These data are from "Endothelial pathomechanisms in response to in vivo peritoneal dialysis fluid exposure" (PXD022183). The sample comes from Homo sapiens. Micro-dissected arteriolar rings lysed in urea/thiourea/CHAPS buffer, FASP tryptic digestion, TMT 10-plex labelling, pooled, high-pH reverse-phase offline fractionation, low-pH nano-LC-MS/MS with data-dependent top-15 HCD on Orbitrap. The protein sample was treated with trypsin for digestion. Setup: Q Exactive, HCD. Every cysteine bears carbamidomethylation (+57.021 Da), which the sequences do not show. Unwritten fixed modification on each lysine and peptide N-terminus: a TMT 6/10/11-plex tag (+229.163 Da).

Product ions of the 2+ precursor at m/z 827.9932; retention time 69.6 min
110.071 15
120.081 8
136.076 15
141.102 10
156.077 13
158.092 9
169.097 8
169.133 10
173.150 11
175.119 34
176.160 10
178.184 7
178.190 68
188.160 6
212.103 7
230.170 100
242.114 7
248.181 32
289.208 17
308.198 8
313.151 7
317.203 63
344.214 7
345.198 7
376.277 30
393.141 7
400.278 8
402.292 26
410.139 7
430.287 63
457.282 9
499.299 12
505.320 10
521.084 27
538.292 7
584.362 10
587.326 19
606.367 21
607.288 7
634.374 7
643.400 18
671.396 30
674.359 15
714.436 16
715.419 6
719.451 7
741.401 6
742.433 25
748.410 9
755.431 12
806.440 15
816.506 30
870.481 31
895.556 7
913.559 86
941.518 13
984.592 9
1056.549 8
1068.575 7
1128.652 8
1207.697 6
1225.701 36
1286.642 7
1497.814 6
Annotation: 376.28 is y1 +K, 505.32 is y2 +E, 606.37 is y3 +T, 719.45 is y4 +L, 816.51 is y5 +P, 913.56 is y6 +P, 457.28 is y6++, 984.59 is y7 +A, 1128.65 is y9 +GS, 1225.70 is y10 +P, 317.20 is b1 +S, 430.29 is b2 +L, 584.36 is b4 +PG, 671.40 is b5 +S, 742.43 is b6 +A, 895.56 is y6-H2O, 1207.70 is y10-H2O, 289.21 is a1, 402.29 is a2, 643.40 is a5, 714.44 is a6, 141.10 is AP-CO internal, 169.10 is AP internal, 242.11 is PGS internal, 308.20 is PPL internal, 313.15 is PGSA internal, 538.29 is PPLTE internal, 230.17 is intact tag
Rank 1: SLPGSAPPLTEK
ID confidence: very high, 99%
Alternatives: none
Error: +0.7 ppm
Explained intensity: 58%
Bond coverage: 11 of 11
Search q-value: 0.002
Protein match: Inositol 1,4,5-triphosphate receptor associated 1 (IRAG1, Q9Y6F6)
Neutral mass: 1653.972 Da
Order not fixed by the main ion series: none